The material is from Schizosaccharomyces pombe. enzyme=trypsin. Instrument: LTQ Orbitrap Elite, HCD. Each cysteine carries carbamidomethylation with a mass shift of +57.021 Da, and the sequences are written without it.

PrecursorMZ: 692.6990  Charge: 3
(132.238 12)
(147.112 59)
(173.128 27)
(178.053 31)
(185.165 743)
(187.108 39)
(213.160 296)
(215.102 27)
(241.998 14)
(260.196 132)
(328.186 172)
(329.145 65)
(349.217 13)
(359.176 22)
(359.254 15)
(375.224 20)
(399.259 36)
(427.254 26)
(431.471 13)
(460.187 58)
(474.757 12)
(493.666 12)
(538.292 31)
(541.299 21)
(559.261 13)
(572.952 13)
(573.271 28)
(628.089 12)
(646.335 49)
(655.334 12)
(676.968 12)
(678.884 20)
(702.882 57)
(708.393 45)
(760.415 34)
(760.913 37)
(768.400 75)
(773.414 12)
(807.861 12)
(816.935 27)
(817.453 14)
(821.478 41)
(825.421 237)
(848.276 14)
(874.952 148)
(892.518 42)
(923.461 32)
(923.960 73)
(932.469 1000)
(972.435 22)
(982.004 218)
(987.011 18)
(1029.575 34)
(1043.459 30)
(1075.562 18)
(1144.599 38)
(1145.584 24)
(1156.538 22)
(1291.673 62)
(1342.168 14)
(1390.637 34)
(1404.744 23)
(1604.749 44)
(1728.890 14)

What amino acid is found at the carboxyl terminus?
Residue: lysine (K).

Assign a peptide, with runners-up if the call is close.
LVDVNMLFDHALGLYDLK (prob. 0.99)

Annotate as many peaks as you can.
147.11 is y1, 185.17 is a2, 187.11 is internal-VD-28, 213.16 is b2, 215.10 is internal-VD, 260.20 is y2, 328.19 is b3, 329.15 is internal-DVN, 359.18 is internal-NML, 375.22 is y3, 399.26 is a4, 427.25 is b4, 460.19 is internal-DVNM, 538.29 is y4, 541.30 is b5, 646.34 is y11(2+), 702.88 is y12(2+), 708.39 is y6, 768.40 is y13(2+), 821.48 is y7, 825.42 is y14(2+), 874.95 is y15(2+), 892.52 is y8, 923.46 is y16-18(2+), 923.96 is y16-17(2+), 932.47 is y16(2+), 982.00 is y17(2+), 1029.58 is y9, 1144.60 is y10, 1291.67 is y11, 1404.74 is y12